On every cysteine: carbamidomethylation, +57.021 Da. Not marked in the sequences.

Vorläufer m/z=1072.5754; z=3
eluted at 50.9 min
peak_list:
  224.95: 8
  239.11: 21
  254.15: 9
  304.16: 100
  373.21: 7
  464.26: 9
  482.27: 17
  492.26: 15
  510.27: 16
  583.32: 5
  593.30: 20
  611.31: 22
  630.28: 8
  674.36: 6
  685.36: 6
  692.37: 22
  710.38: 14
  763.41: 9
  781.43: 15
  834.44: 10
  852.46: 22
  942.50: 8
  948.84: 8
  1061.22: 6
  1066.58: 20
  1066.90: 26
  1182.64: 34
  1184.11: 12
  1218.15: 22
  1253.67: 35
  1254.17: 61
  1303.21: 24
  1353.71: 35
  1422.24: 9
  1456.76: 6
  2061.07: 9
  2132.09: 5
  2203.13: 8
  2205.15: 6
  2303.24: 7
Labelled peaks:
y2 304.16
y5 630.28
y12^2 685.36
y21^2 1182.64
y22^2 1218.15
y23^2 1253.67
y24^2 1303.21
y25^2 1353.71
y26^2 1422.24
b4 373.21
b5 510.27
b6 611.31
b7 710.38
b8 781.43
b9 852.46
b28^2 1456.76
b3-H2O 254.15
b5-H2O 492.26
b6-H2O 593.30
b7-H2O 692.37
b8-H2O 763.41
b9-H2O 834.44
a5 482.27
a6 583.32
precursor-H2O^3 1066.58
precursor-NH3^3 1066.90
internal-TH 239.11
y23^2+i 1254.17
Peptide call: GTLTHTVAAPIEIVKGEEGVLNVTRPNDER
Conf.: 0.90
Next best: none
Elemental formula: C138H231N41O47
Calculated mass: 3214.6946 Da
Precursor mass error: +3.0 ppm
Matched intensity: 87%
Bond coverage: 9 of 29
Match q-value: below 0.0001
From protein: Large ribosomal subunit protein uL6 (rplF, A0ABY6IA43)
Species: Streptomyces peucetius
Measured neutral mass: 3214.704 Da
Order not fixed by the main ion series: G1-T4, P10-E18, G19-R25, P26-D28, E29-R30

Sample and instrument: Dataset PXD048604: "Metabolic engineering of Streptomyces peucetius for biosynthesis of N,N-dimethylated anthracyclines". The material is from Streptomyces peucetius subsp. caesius. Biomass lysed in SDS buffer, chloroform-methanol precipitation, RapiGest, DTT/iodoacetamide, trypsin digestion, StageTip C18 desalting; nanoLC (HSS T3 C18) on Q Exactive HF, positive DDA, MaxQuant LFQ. Peptides were produced with trypsin as the protease. Acquired on Q Exactive HF with HCD.